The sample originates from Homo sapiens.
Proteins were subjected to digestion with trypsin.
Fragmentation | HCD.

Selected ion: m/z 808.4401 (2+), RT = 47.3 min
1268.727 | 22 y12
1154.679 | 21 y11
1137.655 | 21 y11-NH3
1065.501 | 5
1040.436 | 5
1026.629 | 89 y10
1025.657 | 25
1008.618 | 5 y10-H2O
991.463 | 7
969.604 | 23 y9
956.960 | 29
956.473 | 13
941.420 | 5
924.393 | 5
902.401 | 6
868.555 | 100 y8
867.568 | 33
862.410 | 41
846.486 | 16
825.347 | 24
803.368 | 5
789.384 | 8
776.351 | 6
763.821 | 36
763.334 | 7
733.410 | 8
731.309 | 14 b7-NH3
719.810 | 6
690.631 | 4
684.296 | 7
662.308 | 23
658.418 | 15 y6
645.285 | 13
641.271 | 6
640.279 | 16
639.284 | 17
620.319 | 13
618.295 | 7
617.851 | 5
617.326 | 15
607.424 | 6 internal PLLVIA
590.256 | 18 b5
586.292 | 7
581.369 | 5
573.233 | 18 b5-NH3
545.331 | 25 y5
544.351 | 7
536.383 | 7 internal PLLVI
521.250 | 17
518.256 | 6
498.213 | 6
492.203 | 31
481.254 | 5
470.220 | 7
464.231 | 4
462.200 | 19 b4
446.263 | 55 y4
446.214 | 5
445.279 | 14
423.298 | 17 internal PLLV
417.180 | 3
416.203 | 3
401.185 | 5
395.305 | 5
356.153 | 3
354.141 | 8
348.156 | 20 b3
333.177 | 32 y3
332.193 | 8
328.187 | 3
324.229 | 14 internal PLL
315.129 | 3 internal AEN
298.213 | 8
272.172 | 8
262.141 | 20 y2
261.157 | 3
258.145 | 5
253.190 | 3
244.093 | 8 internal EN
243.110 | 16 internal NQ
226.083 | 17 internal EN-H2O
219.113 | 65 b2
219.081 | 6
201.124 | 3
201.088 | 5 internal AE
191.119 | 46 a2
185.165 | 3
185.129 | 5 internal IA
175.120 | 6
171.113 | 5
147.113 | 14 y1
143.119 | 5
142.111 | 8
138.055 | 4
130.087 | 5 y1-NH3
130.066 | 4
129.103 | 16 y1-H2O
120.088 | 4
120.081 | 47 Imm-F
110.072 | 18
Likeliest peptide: FAENQGTPLLVIAN[+0.9840]K
Confidence in the match: confident
Modifications: deamidation on N14; Intensity explained: 55%; Precursor neutral mass: 1614.866 Da